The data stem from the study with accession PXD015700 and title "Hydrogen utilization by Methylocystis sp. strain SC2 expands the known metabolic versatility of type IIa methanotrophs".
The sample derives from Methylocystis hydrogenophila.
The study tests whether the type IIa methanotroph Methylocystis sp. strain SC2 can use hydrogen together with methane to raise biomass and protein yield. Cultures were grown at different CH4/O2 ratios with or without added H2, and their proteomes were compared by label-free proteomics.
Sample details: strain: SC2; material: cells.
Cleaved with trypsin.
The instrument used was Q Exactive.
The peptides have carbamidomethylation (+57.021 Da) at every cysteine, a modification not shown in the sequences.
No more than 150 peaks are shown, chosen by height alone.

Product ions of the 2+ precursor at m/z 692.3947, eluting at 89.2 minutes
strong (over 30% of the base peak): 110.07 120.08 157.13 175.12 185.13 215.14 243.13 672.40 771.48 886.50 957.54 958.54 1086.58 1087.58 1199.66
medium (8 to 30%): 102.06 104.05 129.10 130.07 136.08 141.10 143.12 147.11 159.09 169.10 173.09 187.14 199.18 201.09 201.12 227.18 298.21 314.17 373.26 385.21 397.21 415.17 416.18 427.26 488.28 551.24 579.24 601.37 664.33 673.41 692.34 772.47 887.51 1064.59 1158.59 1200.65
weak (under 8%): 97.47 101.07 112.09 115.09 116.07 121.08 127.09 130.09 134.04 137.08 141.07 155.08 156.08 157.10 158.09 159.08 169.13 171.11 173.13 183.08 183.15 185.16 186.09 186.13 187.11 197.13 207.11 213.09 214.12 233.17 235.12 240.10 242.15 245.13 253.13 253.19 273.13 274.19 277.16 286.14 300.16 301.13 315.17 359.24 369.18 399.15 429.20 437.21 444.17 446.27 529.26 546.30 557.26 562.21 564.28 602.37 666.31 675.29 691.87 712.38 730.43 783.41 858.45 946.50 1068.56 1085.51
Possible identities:
#1 ALLEADVALDVVR | 99%
Theoretical neutral mass: 1382.7769 Da
Mass error: -1.5 ppm
Measured neutral mass: 1382.775 Da
Stretches of unproven order: A1-L2
Fragment ions: imm E 102.06 | imm R-17 112.09 | int(VA-28) 143.12 | a2 157.13 | y1-17 158.09 | int(VA) 171.11 | int(EA-28) 173.09 | y1 175.12 | int(EA-18) 183.08 | b2 185.13 | b2 iso1 186.13 | int(LL-28) 199.18 | int(EA) 201.09 | int(LE-28) 215.14 | int(LL) 227.18 | int(LE) 243.13 | y2 274.19 | int(ADV) 286.14 | b3 298.21 | int(ALD) 300.16 | int(LEA) 314.17 | int(LEA) iso1 315.17 | y3 373.26 | b4 427.26 | int(LEAD) 429.20 | y4 488.28 | y5 601.37 | y5 iso1 602.37 | y6 672.40 | y6 iso1 673.41 | b7 712.38 | y7 771.48 | y7 iso1 772.47 | y8 886.50 | y9 957.54 | y9 iso1 958.54 | y10 1086.58 | y10 iso1 1087.58 | y11 1199.66